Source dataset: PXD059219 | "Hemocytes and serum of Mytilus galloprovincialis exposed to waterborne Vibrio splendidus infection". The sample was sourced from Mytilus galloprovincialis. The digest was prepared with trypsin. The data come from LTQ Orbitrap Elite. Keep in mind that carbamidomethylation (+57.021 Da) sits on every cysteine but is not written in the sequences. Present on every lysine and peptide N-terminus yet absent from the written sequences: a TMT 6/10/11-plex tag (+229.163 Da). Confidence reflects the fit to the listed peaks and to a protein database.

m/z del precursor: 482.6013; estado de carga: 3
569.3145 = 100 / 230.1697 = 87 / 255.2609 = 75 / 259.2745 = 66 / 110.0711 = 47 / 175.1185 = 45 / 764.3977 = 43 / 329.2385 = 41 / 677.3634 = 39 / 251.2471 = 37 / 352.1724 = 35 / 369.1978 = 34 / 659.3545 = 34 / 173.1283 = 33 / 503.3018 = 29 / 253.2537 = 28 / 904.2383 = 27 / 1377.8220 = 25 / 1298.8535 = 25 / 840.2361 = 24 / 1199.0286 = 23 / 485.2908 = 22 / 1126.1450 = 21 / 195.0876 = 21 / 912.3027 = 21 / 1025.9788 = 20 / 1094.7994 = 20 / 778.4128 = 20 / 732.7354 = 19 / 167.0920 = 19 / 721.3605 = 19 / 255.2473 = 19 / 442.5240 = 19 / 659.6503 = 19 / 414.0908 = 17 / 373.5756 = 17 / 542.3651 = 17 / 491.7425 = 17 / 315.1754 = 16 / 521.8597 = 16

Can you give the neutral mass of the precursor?
(m/z − 1.00728) × 3 = 1444.782 Da.

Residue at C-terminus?
Arginine (R)

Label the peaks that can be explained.
569.3145 (y5); 230.1697 (tag ion); 110.0711 (imm. H); 175.1185 (y1); 764.3977 (b6); 329.2385 (b1); 677.3634 (b5); 352.1724 (y3-NH3); 369.1978 (y3); 659.3545 (b5-H2O); 503.3018 (b3); 485.2908 (b3-H2O)

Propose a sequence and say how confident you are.
VSSSSSISIGHR
Confidence: 99%

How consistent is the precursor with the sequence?
Calculated m/z 482.6018 implies an error of -1.1 ppm.